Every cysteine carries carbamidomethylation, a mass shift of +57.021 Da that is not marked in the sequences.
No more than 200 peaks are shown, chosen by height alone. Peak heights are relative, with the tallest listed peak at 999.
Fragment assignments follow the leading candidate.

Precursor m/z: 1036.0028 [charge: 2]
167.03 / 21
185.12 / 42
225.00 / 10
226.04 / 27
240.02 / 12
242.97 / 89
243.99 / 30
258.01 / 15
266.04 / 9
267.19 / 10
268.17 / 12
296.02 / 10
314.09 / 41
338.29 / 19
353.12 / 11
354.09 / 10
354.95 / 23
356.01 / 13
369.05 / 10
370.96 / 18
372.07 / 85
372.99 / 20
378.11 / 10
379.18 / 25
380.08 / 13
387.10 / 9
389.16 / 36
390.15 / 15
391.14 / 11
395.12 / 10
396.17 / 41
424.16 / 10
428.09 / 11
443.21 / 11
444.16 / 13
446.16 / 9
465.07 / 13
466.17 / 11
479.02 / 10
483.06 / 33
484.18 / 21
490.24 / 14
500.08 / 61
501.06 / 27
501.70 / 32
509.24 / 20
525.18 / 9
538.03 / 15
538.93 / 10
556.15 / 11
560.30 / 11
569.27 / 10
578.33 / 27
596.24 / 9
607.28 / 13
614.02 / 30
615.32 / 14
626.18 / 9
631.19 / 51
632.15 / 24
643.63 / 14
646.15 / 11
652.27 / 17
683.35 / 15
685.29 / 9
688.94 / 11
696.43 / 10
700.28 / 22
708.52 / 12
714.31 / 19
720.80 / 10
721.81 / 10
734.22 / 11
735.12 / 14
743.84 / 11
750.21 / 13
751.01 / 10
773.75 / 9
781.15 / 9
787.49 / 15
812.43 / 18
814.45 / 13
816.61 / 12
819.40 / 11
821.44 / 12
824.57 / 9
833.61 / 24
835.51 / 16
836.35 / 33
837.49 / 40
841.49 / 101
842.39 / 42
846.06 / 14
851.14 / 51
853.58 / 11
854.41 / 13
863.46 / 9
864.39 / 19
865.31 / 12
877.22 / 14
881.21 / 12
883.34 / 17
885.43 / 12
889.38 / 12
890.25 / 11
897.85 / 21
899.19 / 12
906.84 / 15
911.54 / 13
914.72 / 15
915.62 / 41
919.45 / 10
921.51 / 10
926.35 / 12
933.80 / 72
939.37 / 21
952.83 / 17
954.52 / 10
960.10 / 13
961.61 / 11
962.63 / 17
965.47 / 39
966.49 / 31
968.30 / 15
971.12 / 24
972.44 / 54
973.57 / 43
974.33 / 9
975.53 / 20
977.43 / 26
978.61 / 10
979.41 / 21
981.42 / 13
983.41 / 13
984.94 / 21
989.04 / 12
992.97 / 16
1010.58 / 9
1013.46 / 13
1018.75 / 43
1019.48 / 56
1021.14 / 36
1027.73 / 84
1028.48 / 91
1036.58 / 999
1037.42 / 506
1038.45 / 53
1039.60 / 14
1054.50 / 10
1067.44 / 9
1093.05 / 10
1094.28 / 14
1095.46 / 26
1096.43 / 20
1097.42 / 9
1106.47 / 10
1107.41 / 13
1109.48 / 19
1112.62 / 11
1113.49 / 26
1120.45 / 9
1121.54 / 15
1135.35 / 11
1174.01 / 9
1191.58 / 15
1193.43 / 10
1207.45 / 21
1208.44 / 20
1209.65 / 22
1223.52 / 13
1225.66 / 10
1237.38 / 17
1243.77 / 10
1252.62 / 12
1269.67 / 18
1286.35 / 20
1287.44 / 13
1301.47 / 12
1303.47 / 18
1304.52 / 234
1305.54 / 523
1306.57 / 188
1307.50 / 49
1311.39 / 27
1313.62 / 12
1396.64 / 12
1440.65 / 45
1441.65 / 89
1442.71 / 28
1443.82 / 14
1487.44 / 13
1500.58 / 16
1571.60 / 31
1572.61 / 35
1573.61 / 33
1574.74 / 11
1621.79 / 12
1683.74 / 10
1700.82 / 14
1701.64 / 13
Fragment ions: 167.03 y1-H2O | 185.12 y1 | 226.04 b2-NH3 | 242.97 b2 | 314.09 y2 | 354.95 b3-NH3 | 372.07 b3 | 372.99 b3 isotope | 443.21 y3 | 483.06 b4-NH3 | 500.08 b4 | 501.06 b4 isotope | 631.19 b5 | 632.15 b5 isotope | 700.28 y5 | 750.21 b6-NH3 | 841.49 y13-H2O^2 | 864.39 b7 | 865.31 b7 isotope | 965.47 y7 | 977.43 b8 | 978.61 b8 isotope | 1027.73 parent-NH3^2 | 1106.47 b9 | 1304.52 y10 | 1440.65 y11
Shortlist:
1) NQEQMK[Label:13C(6)15N(2)]PLEEK[Label:13C(6)15N(2)]QEEER[Label:13C(6)15N(4)] (0.99)
Modified residues: a heavy SILAC label on K6, a heavy SILAC label on K11 and a heavy SILAC label on R16
Elemental formula: C65[13C]18H137N17[15N]8O33S
Mass error: +0.6 ppm
Matched intensity: 18%
Bond coverage: 12 of 15
From protein: 26S proteasome regulatory subunit 4 (PSMC1, P62191)
Species: Homo sapiens
Observed mass: 2069.991 Da
Order not fixed by the main ion series: N1-Q2, E10-K11, Q12-E13

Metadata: The sample was taken from Homo sapiens. The experiment used Orbitrap Fusion as its mass spectrometer. The fragment scans are low resolution (about ±0.5 m/z).